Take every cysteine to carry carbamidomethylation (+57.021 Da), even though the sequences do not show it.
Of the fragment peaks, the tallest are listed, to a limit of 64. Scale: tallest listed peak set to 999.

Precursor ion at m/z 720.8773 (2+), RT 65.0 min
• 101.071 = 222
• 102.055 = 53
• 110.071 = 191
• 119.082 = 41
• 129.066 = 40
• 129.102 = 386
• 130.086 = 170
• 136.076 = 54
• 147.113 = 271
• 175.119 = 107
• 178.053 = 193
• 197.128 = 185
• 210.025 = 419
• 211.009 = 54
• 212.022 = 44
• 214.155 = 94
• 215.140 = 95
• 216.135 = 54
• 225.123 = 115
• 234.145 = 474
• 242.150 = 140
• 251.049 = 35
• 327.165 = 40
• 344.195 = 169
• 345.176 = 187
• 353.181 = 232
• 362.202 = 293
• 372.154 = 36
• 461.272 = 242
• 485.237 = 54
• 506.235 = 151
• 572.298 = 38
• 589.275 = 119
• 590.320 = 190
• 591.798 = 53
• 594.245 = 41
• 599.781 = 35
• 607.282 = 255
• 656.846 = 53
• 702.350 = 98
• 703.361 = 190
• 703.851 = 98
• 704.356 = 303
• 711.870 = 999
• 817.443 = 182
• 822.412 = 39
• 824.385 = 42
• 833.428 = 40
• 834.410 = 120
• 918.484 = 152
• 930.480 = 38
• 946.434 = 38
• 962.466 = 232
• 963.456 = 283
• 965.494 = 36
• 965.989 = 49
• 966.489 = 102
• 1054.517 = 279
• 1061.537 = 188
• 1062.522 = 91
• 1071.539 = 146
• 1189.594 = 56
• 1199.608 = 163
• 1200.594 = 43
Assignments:
711.870 → p-H2O++
234.145 → y2
129.102 → y1-H2O
704.356 → y6
362.202 → y3
963.456 → b8-NH3
1054.517 → y9-NH3
147.113 → y1
607.282 → b5-NH3
461.272 → y4
962.466 → b8-H2O
353.181 → b3-NH3
101.071 → a1
110.071 → immonium H
590.320 → y5
1061.537 → b9-H2O
345.176 → y3-NH3
197.128 → int. TL-H2O
817.443 → y7
130.086 → y1-NH3
344.195 → y3-H2O
1199.608 → y10
918.484 → y8
506.235 → b4-NH3
1071.539 → y9
242.150 → b2
834.410 → b7-NH3
225.123 → b2-NH3
215.140 → int. TL
214.155 → a2
1062.522 → b9-NH3
1189.594 → b10-H2O
216.135 → y2-H2O
102.055 → immonium E
656.846 → y11++
591.798 → y10-NH3++
833.428 → b7-H2O
572.298 → y5-H2O
Plausible peptides:
* QLQH[Oxidation]TLNEVQSK	90%
Modified residues: oxidation on H4
Molecular formula: C60H101N19O22
Explained intensity: 78%
Cleavages seen: 11 of 11
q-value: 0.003
Order not shown by the fragments: none

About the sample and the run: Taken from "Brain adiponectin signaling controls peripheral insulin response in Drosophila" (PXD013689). Organism(s): Drosophila melanogaster. Proteins were digested with trypsin. Acquisition was done on Q Exactive.